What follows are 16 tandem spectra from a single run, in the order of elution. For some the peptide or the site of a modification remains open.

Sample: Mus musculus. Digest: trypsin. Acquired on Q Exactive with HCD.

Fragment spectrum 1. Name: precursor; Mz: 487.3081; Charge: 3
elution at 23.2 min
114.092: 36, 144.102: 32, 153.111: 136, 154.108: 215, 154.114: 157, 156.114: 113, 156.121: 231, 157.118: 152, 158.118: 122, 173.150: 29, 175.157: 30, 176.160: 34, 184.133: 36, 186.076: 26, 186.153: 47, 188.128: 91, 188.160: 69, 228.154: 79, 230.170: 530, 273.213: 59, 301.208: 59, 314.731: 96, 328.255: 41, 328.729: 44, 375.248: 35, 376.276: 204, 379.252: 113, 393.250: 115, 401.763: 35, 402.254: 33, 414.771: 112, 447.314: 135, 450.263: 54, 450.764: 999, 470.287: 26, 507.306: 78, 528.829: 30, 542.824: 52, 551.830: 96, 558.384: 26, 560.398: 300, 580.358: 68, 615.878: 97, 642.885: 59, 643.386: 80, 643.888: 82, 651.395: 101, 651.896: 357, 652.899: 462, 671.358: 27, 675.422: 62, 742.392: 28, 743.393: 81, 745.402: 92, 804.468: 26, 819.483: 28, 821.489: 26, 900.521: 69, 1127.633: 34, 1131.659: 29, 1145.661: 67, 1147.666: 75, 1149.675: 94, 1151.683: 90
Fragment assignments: 230.170 (intact tag), 376.276 (y1), 393.250 (b3(2+)), 447.314 (y2), 450.764 (b4(2+)), 507.306 (b5(2+)), 542.824 (b6(2+)), 560.398 (y3), 675.422 (y4), 900.521 (b4)
Candidates: {"(+229.16)-TK(+229.16)D(-18.01)DLAK(+229.16)": "75%", "(+229.16)-T(-18.01)K(+229.16)DDLAK(+229.16)": "10%"}
Localization is not certain.

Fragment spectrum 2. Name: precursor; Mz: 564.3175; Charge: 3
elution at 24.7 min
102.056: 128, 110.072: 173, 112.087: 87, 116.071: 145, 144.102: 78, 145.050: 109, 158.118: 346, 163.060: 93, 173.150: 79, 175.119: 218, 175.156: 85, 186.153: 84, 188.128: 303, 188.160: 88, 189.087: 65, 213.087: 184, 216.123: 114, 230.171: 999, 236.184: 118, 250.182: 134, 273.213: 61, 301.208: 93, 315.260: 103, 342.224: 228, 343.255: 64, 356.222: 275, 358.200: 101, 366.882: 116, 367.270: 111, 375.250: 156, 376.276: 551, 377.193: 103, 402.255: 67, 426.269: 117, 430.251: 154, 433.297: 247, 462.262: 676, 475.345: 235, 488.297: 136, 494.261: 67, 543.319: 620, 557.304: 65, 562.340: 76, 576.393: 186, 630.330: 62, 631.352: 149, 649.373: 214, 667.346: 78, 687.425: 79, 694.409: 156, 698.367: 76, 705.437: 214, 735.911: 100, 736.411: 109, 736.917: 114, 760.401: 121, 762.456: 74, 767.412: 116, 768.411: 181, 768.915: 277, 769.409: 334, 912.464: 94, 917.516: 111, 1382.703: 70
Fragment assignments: 102.056 (immonium E), 112.087 (immonium R-NH3), 230.171 (intact tag), 273.213 (a1), 301.208 (b1), 358.200 (b4(2+)), 376.276 (y1), 402.255 (a2), 430.251 (b2), 433.297 (y2), 562.340 (y3), 631.352 (y9(2+)), 649.373 (y4), 698.367 (b4-NH3), 762.456 (y5), 769.409 (b5-NH3), 912.464 (b6-NH3)
Candidates: {"(+229.16)-AEERAE(+14.02)LSEGK(+229.16)": "90%"}

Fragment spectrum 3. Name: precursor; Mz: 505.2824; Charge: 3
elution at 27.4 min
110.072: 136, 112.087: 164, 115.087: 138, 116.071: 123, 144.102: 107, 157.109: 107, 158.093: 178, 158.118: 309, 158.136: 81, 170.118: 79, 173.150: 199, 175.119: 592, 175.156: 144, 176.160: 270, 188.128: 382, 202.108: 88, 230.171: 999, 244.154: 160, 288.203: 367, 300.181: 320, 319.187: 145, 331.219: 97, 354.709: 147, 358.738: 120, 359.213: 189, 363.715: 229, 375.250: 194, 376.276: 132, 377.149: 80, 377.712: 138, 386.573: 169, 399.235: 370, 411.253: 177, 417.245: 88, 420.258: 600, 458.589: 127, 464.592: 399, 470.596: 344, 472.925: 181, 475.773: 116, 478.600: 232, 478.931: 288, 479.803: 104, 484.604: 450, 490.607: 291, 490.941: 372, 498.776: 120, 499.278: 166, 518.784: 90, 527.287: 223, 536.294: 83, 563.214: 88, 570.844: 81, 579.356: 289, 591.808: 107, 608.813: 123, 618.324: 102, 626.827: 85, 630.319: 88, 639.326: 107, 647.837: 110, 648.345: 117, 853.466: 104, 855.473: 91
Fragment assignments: 112.087 (immonium R-NH3), 157.109 (y1-H2O), 158.093 (y1-NH3), 175.119 (y1), 230.171 (intact tag), 288.203 (y2), 377.712 (b2(2+)), 399.235 (y3-H2O), 417.245 (y3), 498.776 (b4(2+)), 499.278 (p-H2O(3+))
Candidates: {"(+229.16)-EK(+229.16)IETELR with a calcium ion in place of two protons (+37.947 Da); the site is not settled": "90%"}

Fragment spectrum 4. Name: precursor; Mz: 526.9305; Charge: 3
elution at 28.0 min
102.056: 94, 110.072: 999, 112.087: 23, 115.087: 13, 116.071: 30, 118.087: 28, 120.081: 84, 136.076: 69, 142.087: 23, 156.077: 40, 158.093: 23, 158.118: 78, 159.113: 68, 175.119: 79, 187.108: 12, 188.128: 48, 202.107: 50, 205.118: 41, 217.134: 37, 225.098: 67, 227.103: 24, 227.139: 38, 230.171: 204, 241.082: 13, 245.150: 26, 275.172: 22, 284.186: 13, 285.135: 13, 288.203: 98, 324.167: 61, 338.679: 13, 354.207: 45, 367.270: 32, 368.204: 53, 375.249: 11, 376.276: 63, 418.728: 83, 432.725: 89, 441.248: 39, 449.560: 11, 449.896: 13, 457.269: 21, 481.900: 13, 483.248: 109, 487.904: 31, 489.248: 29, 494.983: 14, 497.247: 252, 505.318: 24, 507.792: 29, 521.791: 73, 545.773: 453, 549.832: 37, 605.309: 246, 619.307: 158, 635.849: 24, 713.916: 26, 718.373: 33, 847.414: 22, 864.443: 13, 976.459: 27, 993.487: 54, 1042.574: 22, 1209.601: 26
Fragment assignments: 102.056 (immonium E), 110.072 (immonium H), 112.087 (immonium R-NH3), 118.087 (y1), 120.081 (immonium F), 136.076 (immonium Y), 187.108 (y2-H2O), 205.118 (y2), 225.098 (int(HS)), 227.103 (int(EP)), 230.171 (intact tag), 275.172 (b2(2+)), 285.135 (int(FH)), 324.167 (y3-H2O), 368.204 (b4(2+)), 432.725 (b5(2+)), 489.248 (y4), 497.247 (b6(2+)), 545.773 (b7(2+)), 619.307 (b8(2+)), 718.373 (b4-NH3), 847.414 (b5-NH3), 864.443 (b5), 976.459 (b6-NH3), 993.487 (b6)
Candidates: {"(+229.16)-YRGEEEPFHSV": "99%"}

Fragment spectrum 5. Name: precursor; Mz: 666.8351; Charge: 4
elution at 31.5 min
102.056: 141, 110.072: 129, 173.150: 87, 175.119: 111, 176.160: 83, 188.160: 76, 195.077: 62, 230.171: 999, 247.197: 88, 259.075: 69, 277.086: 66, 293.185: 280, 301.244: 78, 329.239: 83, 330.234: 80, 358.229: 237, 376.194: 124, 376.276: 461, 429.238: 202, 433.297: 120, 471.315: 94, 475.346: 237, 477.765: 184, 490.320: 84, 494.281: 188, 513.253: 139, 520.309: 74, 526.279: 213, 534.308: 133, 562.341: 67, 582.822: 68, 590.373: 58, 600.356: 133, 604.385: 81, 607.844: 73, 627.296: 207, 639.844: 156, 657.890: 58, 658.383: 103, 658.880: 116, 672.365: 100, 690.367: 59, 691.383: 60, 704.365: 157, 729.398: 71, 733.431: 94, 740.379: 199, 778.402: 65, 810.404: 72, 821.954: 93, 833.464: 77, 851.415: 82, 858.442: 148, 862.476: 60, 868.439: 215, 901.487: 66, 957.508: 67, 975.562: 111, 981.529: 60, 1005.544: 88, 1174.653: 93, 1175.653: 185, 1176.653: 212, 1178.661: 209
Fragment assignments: 102.056 (immonium E), 110.072 (immonium H), 175.119 (y1), 230.171 (intact tag), 376.194 (y3), 513.253 (y4), 526.279 (b5(2+)), 582.822 (b6(2+)), 627.296 (y5), 639.844 (b7(2+)), 704.365 (b8(2+)), 733.431 (b2-NH3), 740.379 (y6), 851.415 (y7-NH3), 862.476 (b3-NH3), 868.439 (y7), 981.529 (y8)
Candidates: {"(+229.16)-K(+229.16)M(+31.99)EGDLNEM(+15.99)EIQLNHSNR": "85%"}

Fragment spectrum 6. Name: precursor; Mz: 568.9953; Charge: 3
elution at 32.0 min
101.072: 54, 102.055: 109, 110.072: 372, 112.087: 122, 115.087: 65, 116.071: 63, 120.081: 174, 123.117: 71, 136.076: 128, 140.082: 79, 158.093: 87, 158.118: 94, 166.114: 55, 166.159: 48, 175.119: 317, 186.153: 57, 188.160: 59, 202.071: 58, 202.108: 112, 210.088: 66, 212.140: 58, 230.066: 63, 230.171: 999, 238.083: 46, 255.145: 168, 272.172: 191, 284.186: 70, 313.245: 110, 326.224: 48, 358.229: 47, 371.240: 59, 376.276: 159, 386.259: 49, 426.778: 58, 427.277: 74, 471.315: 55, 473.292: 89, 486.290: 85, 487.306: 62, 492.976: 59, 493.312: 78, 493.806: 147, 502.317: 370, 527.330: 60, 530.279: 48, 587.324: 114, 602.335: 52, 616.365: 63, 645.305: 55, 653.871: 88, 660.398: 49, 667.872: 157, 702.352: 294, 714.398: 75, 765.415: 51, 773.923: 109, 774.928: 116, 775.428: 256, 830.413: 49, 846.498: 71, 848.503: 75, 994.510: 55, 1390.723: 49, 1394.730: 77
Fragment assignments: 101.072 (immonium Q), 102.055 (immonium E), 112.087 (immonium R-NH3), 120.081 (immonium F), 158.093 (y1-NH3), 175.119 (y1), 230.171 (intact tag), 255.145 (y2-NH3), 272.172 (y2), 371.240 (y3), 493.806 (y6-NH3(2+)), 502.317 (y6(2+)), 587.324 (b2), 667.872 (b6(2+)), 702.352 (b3), 830.413 (b4)
Candidates: {"(+229.16)-EK(+100.02)DQFK(+229.16)VPR": "90%"}

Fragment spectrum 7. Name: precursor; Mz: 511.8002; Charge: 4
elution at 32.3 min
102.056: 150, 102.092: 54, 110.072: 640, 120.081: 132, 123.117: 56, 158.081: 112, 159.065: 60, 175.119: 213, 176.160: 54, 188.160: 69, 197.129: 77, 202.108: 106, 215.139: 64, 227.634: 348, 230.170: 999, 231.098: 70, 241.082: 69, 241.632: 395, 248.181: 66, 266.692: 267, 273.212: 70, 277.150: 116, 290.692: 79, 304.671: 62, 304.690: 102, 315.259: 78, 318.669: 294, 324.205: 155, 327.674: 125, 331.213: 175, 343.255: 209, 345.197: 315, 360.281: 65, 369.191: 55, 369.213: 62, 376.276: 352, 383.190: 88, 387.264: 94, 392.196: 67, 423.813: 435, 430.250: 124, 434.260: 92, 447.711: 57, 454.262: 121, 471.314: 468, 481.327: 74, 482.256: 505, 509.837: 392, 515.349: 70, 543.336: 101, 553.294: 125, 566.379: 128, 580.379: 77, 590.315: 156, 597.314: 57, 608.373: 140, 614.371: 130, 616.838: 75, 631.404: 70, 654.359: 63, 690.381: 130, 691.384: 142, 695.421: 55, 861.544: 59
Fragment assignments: 102.056 (immonium E), 110.072 (immonium H), 230.170 (intact tag), 231.098 (int(TE)), 241.632 (b2(2+)), 277.150 (b3(2+)), 318.669 (b4-H2O(2+)), 327.674 (b4(2+)), 345.197 (b1), 376.276 (y1), 383.190 (b5-H2O(2+)), 392.196 (b5(2+)), 423.813 (y3(2+)), 447.711 (b6-H2O(2+)), 454.262 (a2), 481.327 (y4(2+)), 482.256 (b2), 509.837 (y5(2+)), 553.294 (b3), 566.379 (y6(2+)), 695.421 (y8(2+))
Candidates: {"(+229.16)-DHATEELGDLK(+229.16)K(+229.16) with an M+1 precursor": "99%"}

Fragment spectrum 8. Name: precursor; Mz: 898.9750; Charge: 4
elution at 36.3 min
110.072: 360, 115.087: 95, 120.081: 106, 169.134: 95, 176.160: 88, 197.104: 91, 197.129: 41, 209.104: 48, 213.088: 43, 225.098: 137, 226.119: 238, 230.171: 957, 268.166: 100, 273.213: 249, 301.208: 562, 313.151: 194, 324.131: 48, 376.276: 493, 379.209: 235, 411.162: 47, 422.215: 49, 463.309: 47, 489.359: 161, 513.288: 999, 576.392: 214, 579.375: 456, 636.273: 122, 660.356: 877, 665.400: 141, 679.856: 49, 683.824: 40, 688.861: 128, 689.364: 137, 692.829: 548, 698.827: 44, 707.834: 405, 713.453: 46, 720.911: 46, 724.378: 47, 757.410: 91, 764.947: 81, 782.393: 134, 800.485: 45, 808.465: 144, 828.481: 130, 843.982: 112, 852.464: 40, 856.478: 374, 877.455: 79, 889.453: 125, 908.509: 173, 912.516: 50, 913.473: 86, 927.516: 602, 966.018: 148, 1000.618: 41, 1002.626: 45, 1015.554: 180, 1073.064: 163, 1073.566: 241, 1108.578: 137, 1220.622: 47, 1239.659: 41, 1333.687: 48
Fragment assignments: 110.072 (immonium H), 120.081 (immonium F), 169.134 (int(PV-CO)), 197.104 (int(SH-CO)), 197.129 (int(PV)), 209.104 (int(HA)), 213.088 (int(PD)), 225.098 (int(SH)), 226.119 (int(PQ)), 230.171 (intact tag), 268.166 (int(PVA)), 273.213 (a1), 301.208 (b1), 313.151 (int(PQS)), 324.131 (int(HAD)), 376.276 (y1), 411.162 (int(SHAD)), 489.359 (y2), 513.288 (b3), 576.392 (y3), 579.375 (y6(2+)), 636.273 (int(PQSHAD)), 660.356 (b4), 665.400 (y8(2+)), 679.856 (b11-H2O(2+)), 688.861 (b11(2+)), 689.364 (b11(2+) 13C), 713.453 (y4), 720.911 (y9-NH3(2+)), 724.378 (b12(2+)), 757.410 (b5), 764.947 (y10(2+)), 800.485 (y5), 808.465 (y11(2+)), 828.481 (a6), 843.982 (y12(2+)), 856.478 (b6), 908.509 (y13(2+)), 927.516 (b7), 966.018 (y14(2+)), 1015.554 (y15(2+)), 1073.064 (y16(2+)), 1073.566 (y16(2+) 13C), 1108.578 (y17(2+)), 1220.622 (y19(2+)), 1239.659 (b10)
Candidates: {"(+229.16)-APDFPVAPQSHADVDEASAQGDK(+229.16)SHSIK(+229.16) with an M+1 precursor": "99%"}

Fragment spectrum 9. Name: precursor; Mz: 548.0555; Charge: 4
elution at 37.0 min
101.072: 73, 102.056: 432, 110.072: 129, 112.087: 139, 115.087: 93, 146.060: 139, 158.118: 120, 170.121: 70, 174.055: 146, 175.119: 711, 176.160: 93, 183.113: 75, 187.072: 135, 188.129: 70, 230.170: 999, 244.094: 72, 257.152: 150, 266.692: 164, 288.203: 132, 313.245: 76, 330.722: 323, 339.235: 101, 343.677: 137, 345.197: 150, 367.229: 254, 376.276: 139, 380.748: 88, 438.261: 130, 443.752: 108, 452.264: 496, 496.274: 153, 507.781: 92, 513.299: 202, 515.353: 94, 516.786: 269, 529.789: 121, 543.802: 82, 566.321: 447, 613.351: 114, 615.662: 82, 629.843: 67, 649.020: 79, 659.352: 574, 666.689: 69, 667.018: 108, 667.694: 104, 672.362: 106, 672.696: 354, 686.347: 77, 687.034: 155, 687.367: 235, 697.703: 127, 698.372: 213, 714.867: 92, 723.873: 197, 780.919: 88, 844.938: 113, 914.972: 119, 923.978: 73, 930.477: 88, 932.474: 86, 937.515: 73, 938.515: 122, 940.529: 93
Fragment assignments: 102.056 (immonium E), 112.087 (immonium R-NH3), 175.119 (y1), 230.170 (intact tag), 288.203 (y2), 443.752 (b6-NH3(2+)), 452.264 (b6(2+)), 507.781 (b7-H2O(2+)), 516.786 (b7(2+)), 529.789 (y6(2+)), 543.802 (p-NH3(4+)), 566.321 (b8(2+)), 672.362 (b13(3+)), 687.367 (y9(2+)), 914.972 (y13-H2O(2+)), 923.978 (y13(2+))
Candidates: {"(+229.16)-IMVSRSEVDM(+15.99)LK(+229.16)IR with a potassium ion in place of a proton (+37.956 Da) (unlocalised)": "90%"}

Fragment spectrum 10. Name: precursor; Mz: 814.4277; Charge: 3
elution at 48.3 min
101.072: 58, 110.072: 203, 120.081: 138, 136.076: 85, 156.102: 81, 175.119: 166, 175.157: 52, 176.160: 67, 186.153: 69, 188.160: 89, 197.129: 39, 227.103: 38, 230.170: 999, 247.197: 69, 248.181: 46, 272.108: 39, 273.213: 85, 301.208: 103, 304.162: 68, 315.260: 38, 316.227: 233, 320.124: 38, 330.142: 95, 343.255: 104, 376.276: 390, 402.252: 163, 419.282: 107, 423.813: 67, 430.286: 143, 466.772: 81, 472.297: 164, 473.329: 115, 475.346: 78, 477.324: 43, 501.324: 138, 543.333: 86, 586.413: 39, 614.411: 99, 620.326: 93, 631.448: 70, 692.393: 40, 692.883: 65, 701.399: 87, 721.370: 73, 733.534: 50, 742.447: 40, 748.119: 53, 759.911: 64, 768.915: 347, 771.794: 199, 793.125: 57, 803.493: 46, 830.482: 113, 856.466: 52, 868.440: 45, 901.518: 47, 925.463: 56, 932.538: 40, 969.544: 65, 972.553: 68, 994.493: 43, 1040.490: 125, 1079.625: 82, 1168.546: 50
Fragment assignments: 101.072 (immonium Q), 120.081 (immonium F), 230.170 (intact tag), 273.213 (a1), 301.208 (b1), 316.227 (y3(2+)), 320.124 (int(FGD)), 376.276 (y1), 402.252 (b2), 466.772 (y6(2+)), 475.346 (y2), 620.326 (b3), 631.448 (y3), 692.393 (y10-H2O(2+)), 692.883 (y10-NH3(2+)), 701.399 (y10(2+)), 721.370 (b4), 803.493 (y5), 868.440 (b5), 925.463 (b6), 932.538 (y6), 1040.490 (b7), 1168.546 (b8)
Candidates: {"(+229.16)-ATW(+31.99)TFGDQVLEEGDRVK(+229.16)": "90%"}

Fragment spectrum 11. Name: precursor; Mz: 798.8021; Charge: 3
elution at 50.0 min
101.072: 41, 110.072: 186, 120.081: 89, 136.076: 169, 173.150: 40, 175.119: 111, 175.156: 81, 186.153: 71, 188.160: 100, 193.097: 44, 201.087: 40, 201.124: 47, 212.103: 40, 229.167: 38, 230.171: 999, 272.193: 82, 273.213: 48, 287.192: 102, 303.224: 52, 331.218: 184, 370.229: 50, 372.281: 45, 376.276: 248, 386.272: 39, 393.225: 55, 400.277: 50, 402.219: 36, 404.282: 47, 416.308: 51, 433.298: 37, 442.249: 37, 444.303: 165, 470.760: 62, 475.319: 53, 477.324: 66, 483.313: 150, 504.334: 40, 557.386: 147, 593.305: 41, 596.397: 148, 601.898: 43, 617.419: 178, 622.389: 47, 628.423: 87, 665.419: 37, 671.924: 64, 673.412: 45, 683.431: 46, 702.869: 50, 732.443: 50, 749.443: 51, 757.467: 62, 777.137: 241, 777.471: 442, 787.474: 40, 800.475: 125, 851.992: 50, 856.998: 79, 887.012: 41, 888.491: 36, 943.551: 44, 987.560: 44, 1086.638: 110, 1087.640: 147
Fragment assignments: 101.072 (immonium Q), 230.171 (intact tag), 303.224 (a1), 331.218 (b1), 376.276 (y1), 416.308 (a2), 444.303 (b2), 504.334 (y2), 557.386 (b3), 601.898 (y6(2+)), 617.419 (y3), 628.423 (b4), 732.443 (y4), 757.467 (b5), 777.137 (p-CH4SO(3+)), 777.471 (p-CH4SO(3+) 13C), 987.560 (b7)
Candidates: {"(+229.16)-TILAETEGM(+15.99)LK(+229.16)DLQK(+229.16) with an M+1 precursor": "99%"}

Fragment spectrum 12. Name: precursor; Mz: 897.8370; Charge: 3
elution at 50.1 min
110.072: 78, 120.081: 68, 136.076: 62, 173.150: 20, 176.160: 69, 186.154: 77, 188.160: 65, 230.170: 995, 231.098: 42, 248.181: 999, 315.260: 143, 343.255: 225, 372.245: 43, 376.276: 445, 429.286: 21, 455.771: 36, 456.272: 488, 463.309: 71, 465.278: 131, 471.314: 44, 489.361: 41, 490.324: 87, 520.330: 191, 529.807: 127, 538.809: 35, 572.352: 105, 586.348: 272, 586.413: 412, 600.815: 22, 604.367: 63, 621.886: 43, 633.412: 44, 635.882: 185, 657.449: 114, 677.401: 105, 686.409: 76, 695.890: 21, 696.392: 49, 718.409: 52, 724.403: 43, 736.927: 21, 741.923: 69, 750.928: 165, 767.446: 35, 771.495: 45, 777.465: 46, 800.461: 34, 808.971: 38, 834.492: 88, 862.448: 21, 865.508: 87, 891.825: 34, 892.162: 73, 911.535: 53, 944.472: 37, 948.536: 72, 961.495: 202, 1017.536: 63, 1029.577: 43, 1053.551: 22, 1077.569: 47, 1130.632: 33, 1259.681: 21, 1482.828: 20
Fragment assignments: 120.081 (immonium F), 230.170 (intact tag), 376.276 (y1), 489.361 (y2), 529.807 (b8-H2O(2+)), 538.809 (b8(2+)), 586.413 (y3), 657.449 (y4), 696.392 (b11(2+)), 741.923 (y12-H2O(2+)), 750.928 (y12(2+)), 771.495 (y5), 891.825 (p-H2O(3+)), 892.162 (p-NH3(3+)), 948.536 (b6), 1029.577 (y7), 1053.551 (b18(2+)), 1130.632 (y8), 1482.828 (y12-H2O)
Candidates: {"(+229.16)-TRIFNSGADLSGITEENAPLK(+229.16)": "90%"}

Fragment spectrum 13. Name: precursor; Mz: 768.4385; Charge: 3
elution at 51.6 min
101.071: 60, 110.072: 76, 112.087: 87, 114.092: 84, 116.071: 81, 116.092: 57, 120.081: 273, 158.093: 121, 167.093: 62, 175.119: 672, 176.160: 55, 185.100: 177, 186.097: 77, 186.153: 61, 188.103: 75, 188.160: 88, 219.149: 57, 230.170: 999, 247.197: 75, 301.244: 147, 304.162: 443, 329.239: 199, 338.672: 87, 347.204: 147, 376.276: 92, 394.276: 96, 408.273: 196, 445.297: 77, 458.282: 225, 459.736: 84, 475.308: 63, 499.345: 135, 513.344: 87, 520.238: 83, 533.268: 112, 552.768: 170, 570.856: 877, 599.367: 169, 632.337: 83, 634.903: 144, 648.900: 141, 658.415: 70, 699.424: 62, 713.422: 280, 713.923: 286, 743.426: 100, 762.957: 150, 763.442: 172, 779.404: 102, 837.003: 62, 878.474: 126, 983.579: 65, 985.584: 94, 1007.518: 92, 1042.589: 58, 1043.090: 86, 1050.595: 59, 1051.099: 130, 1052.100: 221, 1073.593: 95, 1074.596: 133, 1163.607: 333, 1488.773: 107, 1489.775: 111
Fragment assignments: 112.087 (immonium R-NH3), 120.081 (immonium F), 158.093 (y1-NH3), 175.119 (y1), 230.170 (intact tag), 301.244 (a1), 329.239 (b1), 347.204 (y3), 408.273 (b3(2+)), 458.282 (b2), 513.344 (b5(2+)), 533.268 (y5), 570.856 (b6(2+)), 599.367 (b7(2+)), 632.337 (y6), 648.900 (b8(2+)), 713.422 (b9(2+)), 713.923 (b9(2+) 13C), 762.957 (b10(2+)), 779.404 (y7), 878.474 (y8), 1007.518 (y9), 1163.607 (y11), 1488.773 (y14), 1489.775 (y14 13C)
Candidates: {"(+229.16)-VEK(+229.16)PLDGVEVFVGETAR": "75%"}

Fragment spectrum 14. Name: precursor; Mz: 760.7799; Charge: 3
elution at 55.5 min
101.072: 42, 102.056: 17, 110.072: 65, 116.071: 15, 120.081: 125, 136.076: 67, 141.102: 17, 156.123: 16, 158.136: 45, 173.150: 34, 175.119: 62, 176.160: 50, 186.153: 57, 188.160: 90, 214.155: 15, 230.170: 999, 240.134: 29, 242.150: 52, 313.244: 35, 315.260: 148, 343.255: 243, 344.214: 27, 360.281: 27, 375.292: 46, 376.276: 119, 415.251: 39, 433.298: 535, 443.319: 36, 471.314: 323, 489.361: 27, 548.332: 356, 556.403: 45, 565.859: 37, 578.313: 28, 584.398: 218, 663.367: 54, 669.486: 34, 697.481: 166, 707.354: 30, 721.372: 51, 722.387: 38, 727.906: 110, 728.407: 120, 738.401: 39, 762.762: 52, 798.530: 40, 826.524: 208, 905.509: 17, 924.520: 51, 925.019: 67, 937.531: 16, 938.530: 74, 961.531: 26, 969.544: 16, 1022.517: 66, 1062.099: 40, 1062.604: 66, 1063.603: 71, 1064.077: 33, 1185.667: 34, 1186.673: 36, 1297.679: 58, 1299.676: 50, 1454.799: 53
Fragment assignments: 101.072 (immonium Q), 102.056 (immonium E), 120.081 (immonium F), 214.155 (int(QL-CO)), 230.170 (intact tag), 242.150 (int(QL)), 315.260 (a1), 343.255 (b1), 376.276 (y1), 433.298 (y2), 443.319 (a2), 471.314 (b2), 556.403 (a3), 584.398 (b3), 663.367 (int(DK(+229.16)W(+3.99))), 669.486 (a4), 697.481 (b4), 721.372 (y4-NH3), 727.906 (y8(2+)), 728.407 (y8(2+) 13C), 738.401 (y4), 798.530 (a5), 826.524 (b5), 905.509 (y11(2+)), 924.520 (b11(2+)), 925.019 (b11(2+) 13C), 969.544 (y12(2+)), 1022.517 (int(PFDK(+229.16)W(+3.99)D)), 1185.667 (b8), 1186.673 (b8 13C), 1454.799 (y8)
Candidates: {"(+229.16)-LQLLEPFDK(+229.16)W(+3.99)DGK(+229.16)": "85%"}

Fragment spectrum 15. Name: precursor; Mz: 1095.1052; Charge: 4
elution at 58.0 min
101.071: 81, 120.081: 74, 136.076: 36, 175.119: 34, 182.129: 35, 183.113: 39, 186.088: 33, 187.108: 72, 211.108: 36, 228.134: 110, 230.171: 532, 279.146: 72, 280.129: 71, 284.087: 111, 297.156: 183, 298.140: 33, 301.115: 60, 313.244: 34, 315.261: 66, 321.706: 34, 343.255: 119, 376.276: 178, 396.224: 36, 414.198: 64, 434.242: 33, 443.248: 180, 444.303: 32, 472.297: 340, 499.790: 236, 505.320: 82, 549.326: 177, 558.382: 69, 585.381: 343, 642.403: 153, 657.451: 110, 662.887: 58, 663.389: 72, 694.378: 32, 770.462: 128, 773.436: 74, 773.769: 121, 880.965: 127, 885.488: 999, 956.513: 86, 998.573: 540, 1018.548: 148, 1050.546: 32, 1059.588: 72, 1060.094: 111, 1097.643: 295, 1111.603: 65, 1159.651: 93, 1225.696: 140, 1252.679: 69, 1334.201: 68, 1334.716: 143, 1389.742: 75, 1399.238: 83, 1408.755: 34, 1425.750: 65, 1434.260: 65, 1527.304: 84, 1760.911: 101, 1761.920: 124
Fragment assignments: 101.071 (immonium Q), 120.081 (immonium F), 136.076 (immonium Y), 175.119 (y1), 186.088 (int(GQ)), 187.108 (int(VS)), 228.134 (int(VQ)), 230.171 (intact tag), 301.115 (int(GQD)), 315.261 (a1), 343.255 (b1), 414.198 (int(IGQD)), 444.303 (a2), 472.297 (b2), 558.382 (int(TVK(+229.16))), 585.381 (b3), 642.403 (b4), 694.378 (y9(2+)), 770.462 (b5), 773.436 (y15(3+)), 773.769 (y15(3+) 13C), 880.965 (y12(2+)), 885.488 (b6), 998.573 (b7), 1059.588 (y13(2+)), 1060.094 (y13(2+) 13C), 1097.643 (b8), 1111.603 (y7), 1159.651 (y15(2+)), 1225.696 (b9), 1252.679 (y17(2+)), 1334.201 (y18(2+)), 1389.742 (y19-NH3(2+)), 1760.911 (y12), 1761.920 (y12 13C)
Candidates: {"(+229.16)-LEIGQDLVQVSVAQYADTVK(+229.16)PEFYLNSYTNK(+229.16)R with an M+1 precursor": "80%", "(+229.16)-LEIGQDLVQVSVAQ(+0.98)YADTVK(+229.16)PEFYLNSYTNK(+229.16)R": "15%"}
Either deamidation, or the instrument picked a heavier isotope.

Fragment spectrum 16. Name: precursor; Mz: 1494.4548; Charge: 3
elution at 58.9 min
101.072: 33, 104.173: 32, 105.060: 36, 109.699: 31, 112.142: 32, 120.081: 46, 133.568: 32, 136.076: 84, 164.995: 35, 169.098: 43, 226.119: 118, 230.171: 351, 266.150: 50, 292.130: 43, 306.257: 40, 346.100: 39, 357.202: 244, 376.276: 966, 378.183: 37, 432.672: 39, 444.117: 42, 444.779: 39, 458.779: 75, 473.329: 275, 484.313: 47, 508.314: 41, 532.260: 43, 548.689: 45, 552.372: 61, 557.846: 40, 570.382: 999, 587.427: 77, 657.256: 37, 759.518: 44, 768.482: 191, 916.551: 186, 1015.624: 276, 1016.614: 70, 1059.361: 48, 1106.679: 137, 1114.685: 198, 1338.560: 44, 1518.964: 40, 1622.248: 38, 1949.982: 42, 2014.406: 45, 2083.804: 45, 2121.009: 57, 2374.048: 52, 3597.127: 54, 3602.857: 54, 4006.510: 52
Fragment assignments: 101.072 (immonium Q), 120.081 (immonium F), 136.076 (immonium Y), 169.098 (int(PA)), 226.119 (int(PQ)), 230.171 (intact tag), 266.150 (int(PPA)), 292.130 (int(YQ)), 376.276 (y1), 458.779 (b4(2+)), 473.329 (y2), 508.314 (b5(2+)), 552.372 (y3-H2O), 557.846 (b6(2+)), 570.382 (y3), 587.427 (b1), 759.518 (a3), 768.482 (y5), 916.551 (b4), 1015.624 (b5), 1106.679 (y8), 1114.685 (b6)
Candidates: {"(+229.16)-K(+229.16)AEEVVPPAMYQFSQYVC(+57.02)QQTGLEMPQLPTPPK(+229.16) with an M+2 precursor": "85%"}